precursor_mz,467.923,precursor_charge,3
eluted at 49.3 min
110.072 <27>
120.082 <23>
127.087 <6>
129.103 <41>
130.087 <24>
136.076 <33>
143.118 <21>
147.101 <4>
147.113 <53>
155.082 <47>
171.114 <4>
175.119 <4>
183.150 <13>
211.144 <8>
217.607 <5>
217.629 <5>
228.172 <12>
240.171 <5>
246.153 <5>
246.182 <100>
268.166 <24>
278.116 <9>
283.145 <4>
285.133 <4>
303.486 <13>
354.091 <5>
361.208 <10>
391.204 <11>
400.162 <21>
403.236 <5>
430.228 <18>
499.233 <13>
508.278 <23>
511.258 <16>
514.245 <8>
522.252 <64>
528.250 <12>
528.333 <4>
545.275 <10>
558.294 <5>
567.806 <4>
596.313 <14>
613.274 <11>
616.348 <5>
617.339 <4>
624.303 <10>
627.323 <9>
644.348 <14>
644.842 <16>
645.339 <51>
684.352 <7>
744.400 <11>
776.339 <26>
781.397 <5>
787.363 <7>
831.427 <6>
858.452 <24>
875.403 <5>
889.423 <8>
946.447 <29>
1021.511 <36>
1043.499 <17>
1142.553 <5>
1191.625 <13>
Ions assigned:
m/z 147.113: y1
m/z 246.182: y2
m/z 361.208: y3
m/z 508.278: y4
m/z 645.339: y5
m/z 744.400: y6
m/z 858.452: y7
m/z 1021.511: y8
m/z 511.258: y8²⁺
m/z 567.806: y9²⁺
m/z 1191.625: y10
m/z 596.313: y10²⁺
m/z 644.842: y11²⁺
m/z 430.228: y11³⁺
m/z 211.144: b2
m/z 268.166: b3
m/z 129.103: y1-H2O
m/z 130.087: y1-NH3
m/z 228.172: y2-H2O
m/z 627.323: y5-H2O
m/z 183.150: a2
m/z 240.171: a3
m/z 127.087: PG-CO internal
m/z 143.118: GI-CO internal
m/z 155.082: PG internal
m/z 171.114: GI internal
m/z 278.116: YN internal
m/z 285.133: HF internal
m/z 400.162: HFD internal
m/z 499.233: VHFD internal
m/z 514.245: YNVH internal
m/z 545.275: PGIYN internal
m/z 110.072: imm H
m/z 120.082: imm F
m/z 136.076: imm Y
Peptide: IPGIYNVHFDVK (0.99)
Modifications: none
Chemical formula: C67H100N16O17
Calculated mass: 1400.7452 Da
Bonds covered: 11 of 11
Taxon: Drosophila melanogaster
Neutral mass: 1400.747 Da
Order not fixed by the main ion series: none

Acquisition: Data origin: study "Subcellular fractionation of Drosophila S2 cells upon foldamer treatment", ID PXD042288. Sample species: Drosophila melanogaster. Conditions of this sample: material: cultured cells; medium: Schneider's Drosophila medium; time: 48 h. Enzyme used for proteolysis: trypsin. Mass spectrometer: Q Exactive HF. Fragmentation method: HCD.